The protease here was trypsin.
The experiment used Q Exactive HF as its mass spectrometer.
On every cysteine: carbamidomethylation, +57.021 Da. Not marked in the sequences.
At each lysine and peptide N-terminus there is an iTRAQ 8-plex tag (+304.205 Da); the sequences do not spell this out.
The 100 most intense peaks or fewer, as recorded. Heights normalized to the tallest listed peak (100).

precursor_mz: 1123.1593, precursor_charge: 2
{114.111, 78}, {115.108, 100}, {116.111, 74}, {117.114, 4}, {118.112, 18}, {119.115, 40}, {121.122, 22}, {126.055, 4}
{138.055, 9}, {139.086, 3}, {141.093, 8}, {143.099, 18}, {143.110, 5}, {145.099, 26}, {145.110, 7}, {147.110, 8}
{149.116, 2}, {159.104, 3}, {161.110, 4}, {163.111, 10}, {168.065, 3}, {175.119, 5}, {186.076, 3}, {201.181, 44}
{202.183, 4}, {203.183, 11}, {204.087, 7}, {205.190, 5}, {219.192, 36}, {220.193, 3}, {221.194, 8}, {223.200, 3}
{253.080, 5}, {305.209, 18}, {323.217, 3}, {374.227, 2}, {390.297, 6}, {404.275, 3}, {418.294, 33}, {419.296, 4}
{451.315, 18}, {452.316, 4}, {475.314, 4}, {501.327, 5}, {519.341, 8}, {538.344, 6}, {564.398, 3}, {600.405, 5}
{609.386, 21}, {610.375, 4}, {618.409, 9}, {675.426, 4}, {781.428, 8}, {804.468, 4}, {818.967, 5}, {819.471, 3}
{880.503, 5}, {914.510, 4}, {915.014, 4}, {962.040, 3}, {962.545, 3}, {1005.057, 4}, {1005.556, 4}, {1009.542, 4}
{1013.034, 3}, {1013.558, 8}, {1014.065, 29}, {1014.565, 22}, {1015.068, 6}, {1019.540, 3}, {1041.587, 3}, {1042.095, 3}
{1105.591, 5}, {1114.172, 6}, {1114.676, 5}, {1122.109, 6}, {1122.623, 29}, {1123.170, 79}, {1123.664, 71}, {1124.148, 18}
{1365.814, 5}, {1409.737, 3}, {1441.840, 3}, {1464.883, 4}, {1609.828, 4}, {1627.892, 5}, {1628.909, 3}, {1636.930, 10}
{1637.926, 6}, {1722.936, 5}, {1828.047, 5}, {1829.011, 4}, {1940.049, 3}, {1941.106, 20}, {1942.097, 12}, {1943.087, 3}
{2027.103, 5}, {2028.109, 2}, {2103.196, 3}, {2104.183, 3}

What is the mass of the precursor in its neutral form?
The value is 2244.304 Da, the product of (m/z − 1.00728) and 2.

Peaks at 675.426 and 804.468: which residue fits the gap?
The interval measures 129.042 and matches glutamate (E), residue mass 129.043.

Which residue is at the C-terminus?
K, lysine.

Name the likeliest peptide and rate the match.
- ITVGEKEVGDASK (confident)

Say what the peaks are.
- 115.11: reporter
- 114.11: reporter
- 116.11: reporter
- 119.12: reporter
- 418.29: b1
- 121.12: reporter
- 609.39: y3
- 118.11: reporter
- 451.32: y1
- 305.21: whole tag
- 1636.93: b10
- 618.41: b3
- 781.43: y5
- 519.34: b2
- 1114.17: prec-18^2
- 390.30: a1
- 538.34: y2
- 1637.93: b10 iso1
- 501.33: b2-18
- 1627.89: y10
- 1828.05: y12
- 818.97: b10^2
- 1365.81: b7
- 600.41: b3-18
- 1114.68: prec-18^2 iso1
- 880.50: y6
- 914.51: y12^2
- 915.01: y12^2 iso1
- 419.30: b1 iso1
- 804.47: b5
- 117.11: reporter
- 1009.54: y7
- 452.32: y1 iso1
- 610.38: b6-17^2
- 675.43: b4
- 1464.88: b8
- 1628.91: y10 iso1
- 819.47: b10^2 iso1
- 1441.84: y8

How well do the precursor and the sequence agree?
The error is -2.4 ppm relative to the theoretical m/z of 1123.1619.